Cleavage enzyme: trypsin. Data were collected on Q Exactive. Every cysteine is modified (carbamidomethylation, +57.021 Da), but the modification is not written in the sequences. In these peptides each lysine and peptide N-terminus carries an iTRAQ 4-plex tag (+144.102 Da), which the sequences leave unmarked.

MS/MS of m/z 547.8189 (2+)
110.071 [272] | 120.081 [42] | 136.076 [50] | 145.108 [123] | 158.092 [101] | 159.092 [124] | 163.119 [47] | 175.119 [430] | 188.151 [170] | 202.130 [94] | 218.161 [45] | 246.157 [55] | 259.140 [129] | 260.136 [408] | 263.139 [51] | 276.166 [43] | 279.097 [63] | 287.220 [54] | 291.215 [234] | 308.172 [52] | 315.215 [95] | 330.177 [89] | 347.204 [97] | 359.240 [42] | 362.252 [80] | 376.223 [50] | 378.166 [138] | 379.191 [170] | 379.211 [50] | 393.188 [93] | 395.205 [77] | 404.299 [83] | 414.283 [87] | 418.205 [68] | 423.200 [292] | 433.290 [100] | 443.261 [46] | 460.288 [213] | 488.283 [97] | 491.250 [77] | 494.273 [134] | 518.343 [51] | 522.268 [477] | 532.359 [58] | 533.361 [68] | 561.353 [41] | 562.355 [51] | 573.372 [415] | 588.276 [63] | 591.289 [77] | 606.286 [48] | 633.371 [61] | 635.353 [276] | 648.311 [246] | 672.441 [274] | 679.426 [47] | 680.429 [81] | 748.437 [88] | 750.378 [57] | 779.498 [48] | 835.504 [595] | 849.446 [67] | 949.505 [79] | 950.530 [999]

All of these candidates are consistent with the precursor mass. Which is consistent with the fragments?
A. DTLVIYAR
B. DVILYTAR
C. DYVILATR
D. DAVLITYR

(C)
b and y ion matches: 4 for A, 6 for B, 12 for C and 3 for D.

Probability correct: 0.99
Annotation: y1+ (175.119), y2+ (276.166), y3+ (347.204), y4+ (460.288), y5+ (573.372), y6+ (672.441), y7+ (835.504), b1+ (260.136), b2+ (423.200), b3+ (522.268), b4+ (635.353), b5+ (748.437), y1-NH3+ (158.092), y2-NH3+ (259.140), y3-NH3+ (330.177), y4-NH3+ (443.261), a2+ (395.205), a3+ (494.273), YV internal (263.139), YVI internal (376.223), imm. Y (136.076), cleaved tag (145.108)